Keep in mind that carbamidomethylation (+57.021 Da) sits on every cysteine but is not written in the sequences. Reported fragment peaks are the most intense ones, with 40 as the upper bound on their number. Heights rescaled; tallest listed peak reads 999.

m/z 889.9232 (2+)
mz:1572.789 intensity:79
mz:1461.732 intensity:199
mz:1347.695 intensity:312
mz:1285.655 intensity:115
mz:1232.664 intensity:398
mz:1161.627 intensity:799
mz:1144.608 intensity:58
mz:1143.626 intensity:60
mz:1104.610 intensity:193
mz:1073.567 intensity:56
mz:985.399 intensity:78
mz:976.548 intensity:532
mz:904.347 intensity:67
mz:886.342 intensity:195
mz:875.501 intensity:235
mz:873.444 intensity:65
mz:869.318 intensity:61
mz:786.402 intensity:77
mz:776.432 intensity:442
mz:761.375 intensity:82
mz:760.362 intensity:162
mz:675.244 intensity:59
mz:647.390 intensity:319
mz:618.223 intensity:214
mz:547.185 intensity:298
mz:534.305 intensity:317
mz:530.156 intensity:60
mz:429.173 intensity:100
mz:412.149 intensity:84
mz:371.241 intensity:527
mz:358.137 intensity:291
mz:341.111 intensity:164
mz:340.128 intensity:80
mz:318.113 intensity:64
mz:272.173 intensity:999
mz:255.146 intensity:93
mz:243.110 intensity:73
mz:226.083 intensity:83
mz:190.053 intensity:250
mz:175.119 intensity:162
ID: [+42.0106]-M[+15.9949]QNDAGQTVELYVPR
Reliability: 99%
Precursor mass error: +0.8 ppm
Matched intensity: 88%
Bonds covered: 14 of 14
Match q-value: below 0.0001
From protein: Small ribosomal subunit protein eS21 (rps-21, P49197)
Location: 1-15
Measured neutral mass: 1777.832 Da
Fragment annotation: y1 = 175.119 | b1 = 190.053 | int QN = 243.110 | y2-NH3 = 255.146 | y2 = 272.173 | b2 = 318.113 | int QND = 358.137 | y3 = 371.241 | int QNDA = 429.173 | b4-NH3 = 530.156 | y4 = 534.305 | b4 = 547.185 | b5 = 618.223 | y5 = 647.390 | b6 = 675.244 | y6 = 776.432 | y14-H2O++ = 786.402 | y7 = 875.501 | b8-H2O = 886.342 | b8 = 904.347 | y8 = 976.548 | b9-H2O = 985.399 | y9 = 1104.610 | y10-H2O = 1143.626 | y10-NH3 = 1144.608 | y10 = 1161.627 | y11 = 1232.664 | y12 = 1347.695 | y13 = 1461.732

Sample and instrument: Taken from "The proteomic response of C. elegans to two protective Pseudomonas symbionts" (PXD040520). The sample comes from Caenorhabditis elegans. The sample: material: whole body; genotype: wild type; treatment: Pseudomonas lurida MYb11; time: 12 h post L4 (young adult); medium: peptone-free medium plates. Protease: trypsin. MS/MS on Orbitrap Fusion Lumos, fragmentation by HCD.